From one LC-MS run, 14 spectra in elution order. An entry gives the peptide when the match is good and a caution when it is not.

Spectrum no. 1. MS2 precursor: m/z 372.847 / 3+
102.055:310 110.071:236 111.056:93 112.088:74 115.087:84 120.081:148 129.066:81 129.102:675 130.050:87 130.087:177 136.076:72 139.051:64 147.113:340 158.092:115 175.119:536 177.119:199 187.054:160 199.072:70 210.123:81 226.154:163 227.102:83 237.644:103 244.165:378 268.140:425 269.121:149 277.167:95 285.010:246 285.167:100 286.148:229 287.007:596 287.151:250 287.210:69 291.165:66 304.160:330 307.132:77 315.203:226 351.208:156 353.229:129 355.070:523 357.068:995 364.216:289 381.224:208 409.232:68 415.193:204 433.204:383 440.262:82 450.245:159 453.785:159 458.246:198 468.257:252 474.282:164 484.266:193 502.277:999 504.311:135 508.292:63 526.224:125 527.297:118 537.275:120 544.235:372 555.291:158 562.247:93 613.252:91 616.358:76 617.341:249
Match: ERIS(-h2o)SEEER (about even); or ERISS(-h2o)EEER (less likely); or ERISSE(-h2o)EER (less likely)
Protein's organism: Mus musculus
Peak identities (first sequence): 175.119 (y1); 268.140 (b2-H2O); 433.204 (y3); 544.235 (y4-H2O); 304.160 (y2); 102.055 (a1); 468.257 (b4); 286.148 (b2); 381.224 (b3-H2O); 415.193 (y3-H2O); 450.245 (b4-H2O); 555.291 (b5); 537.275 (b5-H2O); 527.297 (a5); 158.092 (y1-NH3); 562.247 (y4); 440.262 (a4); 112.088 (immonium R-NH3)

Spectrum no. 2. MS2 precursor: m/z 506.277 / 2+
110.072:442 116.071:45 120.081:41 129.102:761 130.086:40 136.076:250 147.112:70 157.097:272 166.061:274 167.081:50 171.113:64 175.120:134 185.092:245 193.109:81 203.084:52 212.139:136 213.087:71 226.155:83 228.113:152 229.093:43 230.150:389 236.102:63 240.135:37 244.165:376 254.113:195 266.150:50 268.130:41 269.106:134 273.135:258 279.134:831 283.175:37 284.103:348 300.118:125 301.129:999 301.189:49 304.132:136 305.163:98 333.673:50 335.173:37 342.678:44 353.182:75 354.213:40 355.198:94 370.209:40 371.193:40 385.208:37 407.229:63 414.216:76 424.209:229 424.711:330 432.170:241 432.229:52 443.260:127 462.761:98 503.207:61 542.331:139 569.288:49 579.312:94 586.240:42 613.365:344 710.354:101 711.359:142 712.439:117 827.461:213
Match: SPS(fo)VAVAQPK (highly likely)
Bond coverage: 8 of 9
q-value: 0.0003
Protein's organism: Mus musculus
Peak identities: 129.102 (y1-H2O); 244.165 (y2); 613.365 (y6); 157.097 (a2); 185.092 (b2); 827.461 (y8); 542.331 (y5); 443.260 (y4); 300.118 (b3); 712.439 (y7); 462.761 (y9^2); 355.198 (y3-NH3); 226.155 (y2-H2O); 147.112 (y1); 167.081 (b2-H2O); 569.288 (b6); 130.086 (y1-NH3); 354.213 (y3-H2O); 370.209 (int AVAQ); 385.208 (int S(fo)VAV)

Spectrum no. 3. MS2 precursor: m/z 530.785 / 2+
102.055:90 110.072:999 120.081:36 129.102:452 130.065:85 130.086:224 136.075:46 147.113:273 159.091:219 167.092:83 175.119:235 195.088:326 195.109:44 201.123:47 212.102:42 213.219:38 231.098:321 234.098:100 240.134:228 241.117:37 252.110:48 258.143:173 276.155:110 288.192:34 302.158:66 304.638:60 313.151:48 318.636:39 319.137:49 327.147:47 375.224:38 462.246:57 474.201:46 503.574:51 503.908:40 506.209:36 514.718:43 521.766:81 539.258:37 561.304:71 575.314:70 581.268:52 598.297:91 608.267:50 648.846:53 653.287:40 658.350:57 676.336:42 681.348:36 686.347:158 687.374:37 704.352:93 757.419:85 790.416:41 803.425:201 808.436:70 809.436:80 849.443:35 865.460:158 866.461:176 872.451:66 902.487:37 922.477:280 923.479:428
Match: GTVVT(fo)GTLER (highly likely)
Bond coverage: 6 of 9
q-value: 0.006
Protein's organism: Mus musculus
Peak identities: 175.119 (y1); 240.134 (b3-H2O); 803.425 (y7); 258.143 (b3); 686.347 (y6-H2O); 704.352 (y6); 102.055 (immonium E); 757.419 (b8); 575.314 (y5); 902.487 (y8)

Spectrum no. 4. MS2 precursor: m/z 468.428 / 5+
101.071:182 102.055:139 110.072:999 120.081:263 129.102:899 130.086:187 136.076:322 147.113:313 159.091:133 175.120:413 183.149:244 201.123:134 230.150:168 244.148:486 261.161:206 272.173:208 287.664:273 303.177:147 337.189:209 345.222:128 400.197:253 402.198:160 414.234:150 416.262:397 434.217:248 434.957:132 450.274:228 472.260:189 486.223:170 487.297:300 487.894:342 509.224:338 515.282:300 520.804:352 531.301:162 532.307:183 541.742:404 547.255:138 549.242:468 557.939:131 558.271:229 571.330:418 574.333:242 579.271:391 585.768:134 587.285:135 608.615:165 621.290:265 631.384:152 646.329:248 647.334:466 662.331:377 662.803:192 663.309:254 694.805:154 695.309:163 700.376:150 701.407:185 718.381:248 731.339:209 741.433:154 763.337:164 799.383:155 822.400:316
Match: TKN(deam)GLSPIHM(ox)AAQGDHLDC(cam)VR with an M+1 precursor (highly likely)
Bond coverage: 14 of 20
Protein's organism: Mus musculus
Peak identities: 110.072 (immonium H); 549.242 (y4); 175.120 (y1); 541.742 (y9-NH3^2); 579.271 (y15^3); 662.331 (y5); 509.224 (y13^3); 515.282 (b5); 621.290 (y11^2); 663.309 (y12-CH4SO^2 iso1); 400.197 (y6^2); 434.217 (y3); 731.339 (y13-CH4SO^2); 662.803 (y12-CH4SO^2); 101.071 (immonium Q); 486.223 (y8^2); 230.150 (b2); 763.337 (y13^2); 695.309 (y12^2 iso1); 402.198 (b4); 799.383 (y6); 694.805 (y12^2); 414.234 (int KN(deam)GL); 585.768 (y10^2)

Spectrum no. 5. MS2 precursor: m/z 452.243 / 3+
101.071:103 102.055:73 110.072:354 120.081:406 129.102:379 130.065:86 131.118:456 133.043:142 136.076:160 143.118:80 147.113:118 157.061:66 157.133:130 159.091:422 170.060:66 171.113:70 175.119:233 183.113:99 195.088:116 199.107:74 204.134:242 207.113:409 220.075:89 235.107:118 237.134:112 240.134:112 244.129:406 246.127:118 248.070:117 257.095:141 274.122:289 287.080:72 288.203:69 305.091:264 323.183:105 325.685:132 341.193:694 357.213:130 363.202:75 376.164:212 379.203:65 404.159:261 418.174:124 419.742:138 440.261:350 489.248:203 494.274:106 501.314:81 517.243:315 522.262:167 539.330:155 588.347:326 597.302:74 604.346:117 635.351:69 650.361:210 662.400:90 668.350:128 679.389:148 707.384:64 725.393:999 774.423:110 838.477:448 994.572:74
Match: LC(cam)SGVLGT(fo)VVHGK (highly likely)
Bond coverage: 10 of 12
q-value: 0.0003
Protein's organism: Mus musculus
Peak identities: 725.393 (y7); 341.193 (y3); 838.477 (y8); 244.129 (int SGV); 129.102 (y1-H2O); 110.072 (immonium H); 440.261 (y4); 517.243 (b5); 274.122 (b2); 305.091 (int C(cam)SG); 404.159 (int C(cam)SGV); 204.134 (y2); 650.361 (y6-H2O); 489.248 (a5); 539.330 (y5); 133.043 (immonium C(cam)); 419.742 (y8^2); 325.685 (y6-H2O^2); 357.213 (int SGVL); 418.174 (b4); 246.127 (a2); 147.113 (y1); 323.183 (y3-H2O); 363.202 (y7^2); 994.572 (y10); 287.080 (int C(cam)SG-H2O); 707.384 (y7-H2O)

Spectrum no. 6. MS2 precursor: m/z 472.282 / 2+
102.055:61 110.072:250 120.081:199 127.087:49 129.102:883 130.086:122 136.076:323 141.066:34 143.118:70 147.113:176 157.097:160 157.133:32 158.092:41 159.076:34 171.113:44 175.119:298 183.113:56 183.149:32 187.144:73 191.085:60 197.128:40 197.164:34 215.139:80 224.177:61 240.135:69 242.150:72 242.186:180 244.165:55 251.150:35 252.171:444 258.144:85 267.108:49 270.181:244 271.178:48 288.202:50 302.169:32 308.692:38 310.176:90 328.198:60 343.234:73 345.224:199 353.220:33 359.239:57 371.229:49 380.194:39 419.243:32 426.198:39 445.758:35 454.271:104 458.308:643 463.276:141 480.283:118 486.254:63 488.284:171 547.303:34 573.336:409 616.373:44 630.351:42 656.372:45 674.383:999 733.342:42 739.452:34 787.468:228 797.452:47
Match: (fo)-KLTDIGIR (more likely than not); or K(fo)LTDIGIR (less likely)
Protein's organism: Mus musculus
Peak identities (first sequence): 674.383 (y6); 129.102 (a1); 458.308 (y4); 252.171 (b2-H2O); 573.336 (y5); 175.119 (y1); 270.181 (b2); 787.468 (y7); 345.224 (y3); 242.186 (a2); 157.097 (b1); 463.276 (prec-H2O^2); 215.139 (int LT); 343.234 (a3); 187.144 (int LT-CO); 143.118 (int IG-CO); 486.254 (b4); 328.198 (y3-NH3); 288.202 (y2); 371.229 (b3); 271.178 (y2-NH3); 171.113 (int IG); 158.092 (y1-NH3); 197.128 (int LT-H2O); 353.220 (b3-H2O)

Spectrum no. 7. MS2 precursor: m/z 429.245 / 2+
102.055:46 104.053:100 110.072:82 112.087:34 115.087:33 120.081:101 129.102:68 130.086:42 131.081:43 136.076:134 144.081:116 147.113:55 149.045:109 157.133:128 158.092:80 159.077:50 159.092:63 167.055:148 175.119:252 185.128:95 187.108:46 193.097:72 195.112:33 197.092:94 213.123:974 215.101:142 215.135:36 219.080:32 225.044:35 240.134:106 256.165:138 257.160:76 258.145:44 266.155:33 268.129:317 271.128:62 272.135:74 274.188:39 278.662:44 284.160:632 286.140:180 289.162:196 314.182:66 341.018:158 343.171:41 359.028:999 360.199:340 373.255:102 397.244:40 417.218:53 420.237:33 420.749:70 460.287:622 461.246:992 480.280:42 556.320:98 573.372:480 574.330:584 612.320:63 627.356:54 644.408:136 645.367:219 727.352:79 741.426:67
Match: (fo)-LAALTAGGR (highly likely)
Bond coverage: 6 of 8
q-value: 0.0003
Protein's organism: Mus musculus
Peak identities: 461.246 (y5); 213.123 (b2); 284.160 (b3); 574.330 (y6); 360.199 (y4); 175.119 (y1); 645.367 (y7); 289.162 (y3); 256.165 (a3); 556.320 (y6-H2O); 185.128 (a2); 158.092 (y1-NH3); 272.135 (y3-NH3); 314.182 (y7-H2O^2); 627.356 (y7-H2O); 278.662 (y6-H2O^2); 480.280 (b5-H2O); 343.171 (y4-NH3); 397.244 (b4); 112.087 (immonium R-NH3); 420.237 (prec-H2O^2); 195.112 (b2-H2O)

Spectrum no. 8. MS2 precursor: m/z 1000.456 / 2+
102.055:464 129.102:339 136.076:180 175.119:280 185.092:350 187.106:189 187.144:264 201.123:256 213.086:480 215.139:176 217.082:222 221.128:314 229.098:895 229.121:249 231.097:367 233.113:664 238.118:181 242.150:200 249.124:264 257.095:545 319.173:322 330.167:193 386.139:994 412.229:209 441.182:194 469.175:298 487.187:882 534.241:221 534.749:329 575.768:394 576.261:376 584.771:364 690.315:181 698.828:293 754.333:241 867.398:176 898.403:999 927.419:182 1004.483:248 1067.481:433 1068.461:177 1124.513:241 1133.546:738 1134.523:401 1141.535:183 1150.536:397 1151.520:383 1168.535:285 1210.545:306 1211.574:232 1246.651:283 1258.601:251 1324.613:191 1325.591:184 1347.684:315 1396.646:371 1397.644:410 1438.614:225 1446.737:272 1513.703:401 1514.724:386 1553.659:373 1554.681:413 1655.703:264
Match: C(pyrocam)IETPSARPSGANNDTLDV (more likely than not)
Peak identities: 898.403 (b8); 386.139 (b3); 229.098 (a2); 487.187 (b4); 233.113 (y2); 257.095 (b2); 102.055 (immonium E); 1513.703 (y15); 1553.659 (b15); 1210.545 (b12); 469.175 (b4-H2O); 1258.601 (y12); 1438.614 (b14); 412.229 (int PSAR); 330.167 (int DTL); 1324.613 (b13)

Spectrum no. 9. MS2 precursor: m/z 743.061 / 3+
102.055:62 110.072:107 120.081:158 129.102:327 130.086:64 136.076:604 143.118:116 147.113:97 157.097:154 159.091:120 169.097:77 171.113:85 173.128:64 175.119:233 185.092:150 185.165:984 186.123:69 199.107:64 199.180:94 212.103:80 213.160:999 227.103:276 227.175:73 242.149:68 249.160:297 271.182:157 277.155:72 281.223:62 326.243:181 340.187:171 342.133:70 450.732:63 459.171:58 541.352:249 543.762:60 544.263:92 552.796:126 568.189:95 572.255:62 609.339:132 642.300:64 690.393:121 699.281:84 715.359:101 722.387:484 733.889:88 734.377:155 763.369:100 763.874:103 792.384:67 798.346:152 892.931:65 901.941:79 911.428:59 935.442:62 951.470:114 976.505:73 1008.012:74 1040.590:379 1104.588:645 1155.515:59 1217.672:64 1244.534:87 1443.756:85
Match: VLIVS(fo)EDPELPYM(ox)RPPLSK (less likely)
Peak identities: 213.160 (b2); 185.165 (a2); 1104.588 (y9); 136.076 (immonium Y); 722.387 (y12^2); 1040.590 (y9-CH4SO); 129.102 (y1-H2O); 227.103 (int PE); 326.243 (b3); 340.187 (int PEL); 609.339 (y10^2); 552.796 (y9^2); 951.470 (y16^2); 147.113 (y1); 199.180 (int LI-CO); 1443.756 (y12); 901.941 (y15^2); 1008.012 (y17^2); 227.175 (int LI); 892.931 (y15-H2O^2); 199.107 (int PE-CO); 1217.672 (y10); 130.086 (y1-NH3); 102.055 (immonium E); 459.171 (int VS(fo)ED)

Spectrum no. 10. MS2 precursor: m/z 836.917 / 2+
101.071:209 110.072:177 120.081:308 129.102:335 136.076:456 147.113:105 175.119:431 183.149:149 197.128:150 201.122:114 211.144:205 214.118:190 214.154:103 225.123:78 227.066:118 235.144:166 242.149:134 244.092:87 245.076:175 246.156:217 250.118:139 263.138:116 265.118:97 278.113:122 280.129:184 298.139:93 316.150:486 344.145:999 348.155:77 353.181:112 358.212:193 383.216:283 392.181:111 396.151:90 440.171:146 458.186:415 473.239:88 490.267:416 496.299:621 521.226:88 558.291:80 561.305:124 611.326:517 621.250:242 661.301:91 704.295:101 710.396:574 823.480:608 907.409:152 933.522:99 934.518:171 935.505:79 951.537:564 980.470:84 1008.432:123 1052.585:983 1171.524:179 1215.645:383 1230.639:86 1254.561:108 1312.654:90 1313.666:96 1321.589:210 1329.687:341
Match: (fo)-TDVNYTQLVDLHAR (highly likely)
Bond coverage: 12 of 13
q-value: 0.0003
Peak identities: 344.145 (b3); 1052.585 (y9); 496.299 (y4); 823.480 (y7); 710.396 (y6); 951.537 (y8); 611.326 (y5); 316.150 (a3); 136.076 (immonium Y); 175.119 (y1); 458.186 (b4); 1215.645 (y10); 1329.687 (y11); 383.216 (y3); 621.250 (b5); 246.156 (y2); 101.071 (immonium Q); 214.118 (int VN); 110.072 (immonium H); 245.076 (b2); 934.518 (y8-NH3); 250.118 (int NY-CO); 242.149 (int QL); 278.113 (int NY); 227.066 (b2-H2O); 214.154 (int QL-CO); 704.295 (b6-H2O); 933.522 (y8-H2O); 265.118 (int YT); 1313.666 (y11-NH3 iso1); 1312.654 (y11-NH3)

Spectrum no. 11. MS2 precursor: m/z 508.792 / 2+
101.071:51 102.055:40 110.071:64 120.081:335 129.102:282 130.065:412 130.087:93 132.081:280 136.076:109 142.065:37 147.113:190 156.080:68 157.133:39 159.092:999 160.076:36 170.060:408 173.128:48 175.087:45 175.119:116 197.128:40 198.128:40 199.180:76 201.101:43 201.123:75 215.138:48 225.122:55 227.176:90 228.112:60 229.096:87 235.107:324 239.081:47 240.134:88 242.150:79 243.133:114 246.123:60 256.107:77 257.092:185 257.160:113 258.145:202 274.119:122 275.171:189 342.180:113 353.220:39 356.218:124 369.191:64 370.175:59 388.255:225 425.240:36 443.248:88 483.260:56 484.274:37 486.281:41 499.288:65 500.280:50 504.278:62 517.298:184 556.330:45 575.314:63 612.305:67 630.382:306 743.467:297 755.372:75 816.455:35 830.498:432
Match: WSLLELQK (almost certain)
Bond coverage: 7 of 7
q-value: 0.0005
Protein's organism: Mus musculus
Cleavage: one end was not made by the enzyme
Peak identities: 159.092 (immonium W); 830.498 (y7); 630.382 (y5); 743.467 (y6); 129.102 (y1-H2O); 388.255 (y3); 258.145 (y2-NH3); 147.113 (y1); 275.171 (y2); 517.298 (y4); 356.218 (int LLE); 274.119 (b2); 243.133 (int LE); 257.160 (y2-H2O); 130.087 (y1-NH3); 227.176 (int LL); 443.248 (int SLLE); 242.150 (int LQ); 256.107 (b2-H2O); 199.180 (int LL-CO); 201.123 (int SL); 499.288 (y4-H2O); 369.191 (b3-H2O); 246.123 (a2); 225.122 (int LE-H2O); 101.071 (immonium Q); 173.128 (int SL-CO); 215.138 (int LE-CO); 102.055 (immonium E); 484.274 (int LELQ)

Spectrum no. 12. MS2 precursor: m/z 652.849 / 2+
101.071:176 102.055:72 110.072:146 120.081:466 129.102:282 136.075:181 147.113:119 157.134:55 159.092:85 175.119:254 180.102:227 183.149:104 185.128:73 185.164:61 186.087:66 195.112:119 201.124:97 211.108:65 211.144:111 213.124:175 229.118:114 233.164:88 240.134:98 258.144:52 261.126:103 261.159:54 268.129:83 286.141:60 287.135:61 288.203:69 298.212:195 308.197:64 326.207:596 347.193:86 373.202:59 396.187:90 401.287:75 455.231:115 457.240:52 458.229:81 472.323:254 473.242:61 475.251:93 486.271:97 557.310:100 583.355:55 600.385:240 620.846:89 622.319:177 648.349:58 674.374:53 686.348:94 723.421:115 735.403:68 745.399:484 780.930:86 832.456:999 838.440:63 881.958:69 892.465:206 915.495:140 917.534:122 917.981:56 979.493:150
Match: (fo)-IALM(ox)PLFQAEK (highly likely)
Bond coverage: 8 of 10
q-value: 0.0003
Protein's organism: Mus musculus
Peak identities: 832.456 (y7); 326.207 (b3); 120.081 (immonium F); 129.102 (y1-H2O); 298.212 (a3); 622.319 (y5); 101.071 (immonium Q); 213.124 (b2); 979.493 (y8); 915.495 (y8-CH4SO); 195.112 (b2-H2O); 147.113 (y1); 455.231 (b4-H2O); 211.144 (int PL); 183.149 (int PL-CO); 261.126 (int LM(ox)); 557.310 (int PLFQA); 486.271 (int PLFQ); 686.348 (int PLFQAE); 475.251 (y4); 620.846 (prec-CH4SO^2); 233.164 (int LF-CO); 347.193 (y3); 458.229 (y4-NH3); 185.128 (a2); 102.055 (immonium E); 735.403 (y6); 308.197 (b3-H2O); 473.242 (b4); 261.159 (int LF); 258.144 (y2-H2O); 457.240 (y4-H2O)

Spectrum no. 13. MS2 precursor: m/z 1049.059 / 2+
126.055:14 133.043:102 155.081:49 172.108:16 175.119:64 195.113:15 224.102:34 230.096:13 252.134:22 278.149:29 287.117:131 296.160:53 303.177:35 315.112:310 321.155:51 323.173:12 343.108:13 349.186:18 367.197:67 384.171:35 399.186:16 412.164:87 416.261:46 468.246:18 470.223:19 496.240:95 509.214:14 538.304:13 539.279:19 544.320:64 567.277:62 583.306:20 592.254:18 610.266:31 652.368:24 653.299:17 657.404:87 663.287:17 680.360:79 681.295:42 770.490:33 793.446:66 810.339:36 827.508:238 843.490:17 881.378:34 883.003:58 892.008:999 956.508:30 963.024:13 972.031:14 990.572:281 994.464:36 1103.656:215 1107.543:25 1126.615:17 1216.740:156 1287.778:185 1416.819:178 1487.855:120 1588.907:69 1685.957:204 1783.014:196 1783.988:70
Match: PGC(cam)PPTAEALLYGILQLQR (almost certain)
Bond coverage: 17 of 18
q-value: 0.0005
Protein's organism: Mus musculus
Cleavage: one end was not made by the enzyme
Peak identities: 892.008 (y16^2); 315.112 (b3); 990.572 (y8); 827.508 (y7); 1103.656 (y9); 1685.957 (y15); 1783.014 (y16); 1287.778 (y11); 1416.819 (y12); 1216.740 (y10); 287.117 (a3); 1487.855 (y13); 133.043 (immonium C(cam)); 496.240 (int PPTAE); 412.164 (b4); 657.404 (y5); 1588.907 (y14); 367.197 (int PPTA); 175.119 (y1); 544.320 (y4); 567.277 (int PPTAEA); 883.003 (y16-H2O^2); 296.160 (int PPT); 155.081 (b2); 416.261 (y3); 681.295 (b7); 810.339 (b8); 994.464 (b10); 303.177 (y2); 384.171 (a4); 881.378 (b9); 770.490 (y6); 610.266 (b6); 278.149 (int PPT-H2O); 1107.543 (b11); 583.306 (int PTAEAL); 470.223 (int PTAEA); 592.254 (b6-H2O); 663.287 (b7-H2O); 399.186 (int PTAE); 195.113 (int PP); 509.214 (b5); 972.031 (y17^2); 963.024 (y17-H2O^2)

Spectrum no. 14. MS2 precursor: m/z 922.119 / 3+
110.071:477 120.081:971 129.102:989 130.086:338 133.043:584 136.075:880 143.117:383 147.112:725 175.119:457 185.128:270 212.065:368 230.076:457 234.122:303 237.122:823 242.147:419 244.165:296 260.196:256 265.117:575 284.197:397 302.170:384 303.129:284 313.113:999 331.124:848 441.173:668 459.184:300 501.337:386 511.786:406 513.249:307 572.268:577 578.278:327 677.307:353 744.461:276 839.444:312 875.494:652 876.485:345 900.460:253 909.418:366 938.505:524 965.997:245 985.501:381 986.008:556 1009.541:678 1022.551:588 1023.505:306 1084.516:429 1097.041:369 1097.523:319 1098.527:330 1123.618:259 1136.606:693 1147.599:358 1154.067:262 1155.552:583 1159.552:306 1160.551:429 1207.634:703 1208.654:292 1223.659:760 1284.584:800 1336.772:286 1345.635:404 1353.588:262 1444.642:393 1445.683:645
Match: (fo)-GSGTQLFDHIAEC(cam)LANFMDKLQIK (more likely than not); or GS(fo)GTQLFDHIAEC(cam)LANFMDKLQIK (less likely)
Protein's organism: Mus musculus
Peak identities (first sequence): 313.113 (b4-H2O); 129.102 (y1-H2O); 120.081 (immonium F); 331.124 (b4); 1284.584 (b12); 147.112 (y1); 1207.634 (y10); 1136.606 (y9); 441.173 (b5-H2O); 875.494 (y7); 1022.551 (y8); 133.043 (immonium C(cam)); 1155.552 (b11); 572.268 (b6); 110.071 (immonium H); 230.076 (b3); 1084.516 (b10); 242.147 (int QL); 511.786 (y8^2); 501.337 (y4); 1097.041 (y18^2); 212.065 (b3-H2O); 130.086 (y1-NH3); 578.278 (b11^2); 1023.505 (y17^2); 459.184 (b5); 303.129 (a4); 744.461 (y6); 185.128 (int IA); 260.196 (y2); 965.997 (y16^2)

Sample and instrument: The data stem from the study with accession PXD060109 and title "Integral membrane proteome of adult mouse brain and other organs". Species sampled: Mus musculus. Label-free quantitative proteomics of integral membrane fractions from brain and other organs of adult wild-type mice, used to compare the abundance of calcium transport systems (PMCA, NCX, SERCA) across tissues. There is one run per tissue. Conditions of this sample: genotype: wild type; material: heart; extract: integral membrane fraction (carbonate-extracted); time: adult. Peptides were generated by digestion with trypsin.